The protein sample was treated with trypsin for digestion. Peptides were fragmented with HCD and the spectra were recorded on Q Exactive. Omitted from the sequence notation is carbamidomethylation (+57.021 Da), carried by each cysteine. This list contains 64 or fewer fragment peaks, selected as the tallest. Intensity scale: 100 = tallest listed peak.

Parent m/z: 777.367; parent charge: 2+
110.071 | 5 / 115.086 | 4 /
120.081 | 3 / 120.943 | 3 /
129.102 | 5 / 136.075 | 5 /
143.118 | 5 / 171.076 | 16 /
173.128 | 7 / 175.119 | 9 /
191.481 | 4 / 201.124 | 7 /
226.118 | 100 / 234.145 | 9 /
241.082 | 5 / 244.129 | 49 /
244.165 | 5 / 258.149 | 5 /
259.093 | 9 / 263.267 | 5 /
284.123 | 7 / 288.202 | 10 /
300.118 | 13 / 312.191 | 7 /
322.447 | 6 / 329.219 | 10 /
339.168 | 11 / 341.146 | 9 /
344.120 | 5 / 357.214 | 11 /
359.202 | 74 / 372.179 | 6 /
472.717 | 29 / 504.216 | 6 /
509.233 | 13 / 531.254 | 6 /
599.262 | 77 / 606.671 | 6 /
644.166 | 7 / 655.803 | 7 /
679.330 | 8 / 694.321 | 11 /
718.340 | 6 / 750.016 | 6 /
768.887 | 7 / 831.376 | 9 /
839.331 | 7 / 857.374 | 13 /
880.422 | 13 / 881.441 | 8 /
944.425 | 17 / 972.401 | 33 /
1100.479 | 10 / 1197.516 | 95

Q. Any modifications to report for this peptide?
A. None to report.

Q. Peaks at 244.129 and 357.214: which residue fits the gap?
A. The residue matching the gap of 113.085 is leucine or isoleucine (L/I), residue mass 113.084.

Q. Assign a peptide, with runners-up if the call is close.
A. GSVLPQDYYGDPSR
Chance of being right: 0.99

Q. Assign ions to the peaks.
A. 175.12 y1 +R, 359.20 y3 +PS, 531.25 y5 +GD, 694.32 y6 +Y, 857.37 y7 +Y, 972.40 y8 +D, 1100.48 y9 +Q, 1197.52 y10 +P, 599.26 y10^2, 655.80 y11^2 +L, 244.13 b3 +GSV, 357.21 b4 +L, 226.12 b3-18, 679.33 b7-18, 329.22 a4, 300.12 internal DPS, 341.15 internal PQD, 136.08 imm Y

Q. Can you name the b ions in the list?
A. b3 and b4.

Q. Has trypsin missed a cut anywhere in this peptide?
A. It has none.